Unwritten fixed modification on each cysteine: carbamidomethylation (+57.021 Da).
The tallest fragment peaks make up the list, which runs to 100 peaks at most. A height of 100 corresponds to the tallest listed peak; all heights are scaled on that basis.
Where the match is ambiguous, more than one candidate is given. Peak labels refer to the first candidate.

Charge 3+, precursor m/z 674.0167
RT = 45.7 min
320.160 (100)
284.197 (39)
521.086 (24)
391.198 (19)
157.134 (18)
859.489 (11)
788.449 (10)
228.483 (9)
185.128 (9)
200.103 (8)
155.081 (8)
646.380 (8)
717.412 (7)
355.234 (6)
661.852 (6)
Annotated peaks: {"y6": 646.380, "y7": 717.412, "y8": 788.449, "y9": 859.489}
Possible peptides: {"GGKTPNYDAASVAAAAEVLSK": 0.60, "anything else": 0.40}
Neutral mass: 2019.028 Da

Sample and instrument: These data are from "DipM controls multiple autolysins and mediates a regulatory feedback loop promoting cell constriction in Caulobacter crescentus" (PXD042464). The analysed material came from Caulobacter vibrioides. Experimental condition: strain: NA1000 derivative; material: cells; extract: anti-FLAG co-immunoprecipitation after formaldehyde crosslinking. For digestion, trypsin was used. How were the spectra acquired? On Q Exactive Plus, using HCD.